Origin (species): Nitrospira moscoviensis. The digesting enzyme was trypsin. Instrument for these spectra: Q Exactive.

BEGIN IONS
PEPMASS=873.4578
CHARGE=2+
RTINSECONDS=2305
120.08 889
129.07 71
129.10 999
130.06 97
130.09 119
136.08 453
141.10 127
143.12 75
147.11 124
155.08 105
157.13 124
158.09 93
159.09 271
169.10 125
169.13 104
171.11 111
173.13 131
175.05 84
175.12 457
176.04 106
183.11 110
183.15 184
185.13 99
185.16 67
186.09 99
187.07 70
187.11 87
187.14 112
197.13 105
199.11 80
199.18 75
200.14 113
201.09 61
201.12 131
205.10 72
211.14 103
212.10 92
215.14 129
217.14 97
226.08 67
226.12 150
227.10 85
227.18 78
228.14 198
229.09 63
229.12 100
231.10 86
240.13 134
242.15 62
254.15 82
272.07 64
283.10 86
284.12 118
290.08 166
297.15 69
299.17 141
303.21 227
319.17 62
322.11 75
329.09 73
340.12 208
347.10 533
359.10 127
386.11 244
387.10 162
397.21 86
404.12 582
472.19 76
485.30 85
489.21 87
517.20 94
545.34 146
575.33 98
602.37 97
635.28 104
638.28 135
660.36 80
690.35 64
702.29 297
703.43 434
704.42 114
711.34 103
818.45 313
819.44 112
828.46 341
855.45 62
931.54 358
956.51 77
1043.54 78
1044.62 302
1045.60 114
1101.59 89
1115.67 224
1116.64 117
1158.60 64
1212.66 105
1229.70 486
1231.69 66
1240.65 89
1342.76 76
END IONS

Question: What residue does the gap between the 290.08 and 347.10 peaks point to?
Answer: With a residue mass of 57.02, glycine (G) matches the gap of 57.02.

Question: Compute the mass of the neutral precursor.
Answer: The calculation (m/z − 1.00728) × 2 returns 1744.901 Da.

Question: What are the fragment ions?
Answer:
- 147.11: y1 +K
- 303.21: y2 +R
- 602.37: y4 +WI
- 703.43: y5 +T
- 818.45: y6 +D
- 931.54: y7 +L
- 1044.62: y8 +L
- 1115.67: y9 +A
- 1229.70: y10 +N
- 176.04: b1 +[Formyl]-M[Oxidation]
- 290.08: b2 +N
- 347.10: b3 +G
- 404.12: b4 +G
- 517.20: b5 +I
- 702.29: b7 +NA
- 129.10: y1-H2O
- 130.09: y1-NH3
- 226.08: b2-CH4SO
- 272.07: b2-H2O
- 283.10: b3-CH4SO
- 329.09: b3-H2O
- 340.12: b4-CH4SO
- 386.11: b4-H2O
- 387.10: b4-NH3
- 228.14: internal GGI
- 229.09: internal NGG
- 299.17: internal INA
- 159.09: imm(W)

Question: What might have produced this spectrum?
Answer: {"[Formyl]-M[Oxidation]NGGINALLDTWIRK": "90%"}

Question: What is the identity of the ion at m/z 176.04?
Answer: The ion at m/z 176.04 is b1, corresponding to the first residue (M), charge 1+.

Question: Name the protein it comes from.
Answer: Putative Nitrite oxidoreductase, alpha subunit (NITMOv2_4033, A0A0K2GIJ5), residues 242 to 256 (shared; other genes: 3).